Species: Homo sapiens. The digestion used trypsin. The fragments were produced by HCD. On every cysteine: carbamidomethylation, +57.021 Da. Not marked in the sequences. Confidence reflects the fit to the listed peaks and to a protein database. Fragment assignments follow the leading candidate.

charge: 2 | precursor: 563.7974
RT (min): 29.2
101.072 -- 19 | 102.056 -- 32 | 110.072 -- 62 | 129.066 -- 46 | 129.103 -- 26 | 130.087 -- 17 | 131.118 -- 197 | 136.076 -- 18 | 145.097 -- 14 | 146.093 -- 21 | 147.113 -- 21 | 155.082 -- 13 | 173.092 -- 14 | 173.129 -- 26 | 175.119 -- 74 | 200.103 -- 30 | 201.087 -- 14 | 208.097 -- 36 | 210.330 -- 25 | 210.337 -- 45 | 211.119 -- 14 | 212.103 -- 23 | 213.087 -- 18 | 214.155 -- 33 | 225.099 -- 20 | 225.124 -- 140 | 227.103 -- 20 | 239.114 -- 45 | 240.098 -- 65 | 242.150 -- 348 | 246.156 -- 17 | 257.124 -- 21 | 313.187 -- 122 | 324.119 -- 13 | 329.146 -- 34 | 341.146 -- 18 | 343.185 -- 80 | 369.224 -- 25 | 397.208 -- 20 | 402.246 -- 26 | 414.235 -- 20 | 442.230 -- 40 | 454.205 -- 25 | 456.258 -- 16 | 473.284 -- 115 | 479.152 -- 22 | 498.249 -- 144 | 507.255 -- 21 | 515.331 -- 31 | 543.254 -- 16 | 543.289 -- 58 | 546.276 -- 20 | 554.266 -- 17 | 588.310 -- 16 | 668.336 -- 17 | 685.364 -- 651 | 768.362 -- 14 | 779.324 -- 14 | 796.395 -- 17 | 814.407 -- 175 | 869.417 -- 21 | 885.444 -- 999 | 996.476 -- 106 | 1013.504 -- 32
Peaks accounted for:
* 175.119 = y1 +R
* 246.156 = y2 +A
* 473.284 = y4 +NL
* 588.310 = y5 +D
* 685.364 = y6 +P
* 343.185 = y6++
* 814.407 = y7 +E
* 885.444 = y8 +A
* 1013.504 = y9 +Q
* 507.255 = y9++
* 242.150 = b2 +IQ
* 313.187 = b3 +A
* 442.230 = b4 +E
* 456.258 = y4-NH3
* 668.336 = y6-NH3
* 796.395 = y7-H2O
* 996.476 = y9-NH3
* 498.249 = y9-H2O++
* 225.124 = b2-NH3
* 214.155 = a2
* 414.235 = a4
* 173.092 = internal AE-CO
* 200.103 = internal QA
* 201.087 = internal AE
* 213.087 = internal PD
* 227.103 = internal EP
* 329.146 = internal QAE
* 101.072 = imm. Q
* 102.056 = imm. E
Proposed peptides: {"IQAEPDNLAR": "confident, 99%"}
PTMs: none; Intensity explained: 75%; Bonds covered: 8 of 9; Protein: Polycomb group protein ASXL1 (ASXL1, Q8IXJ9); Residues: 490-499; Observed mass: 1125.580 Da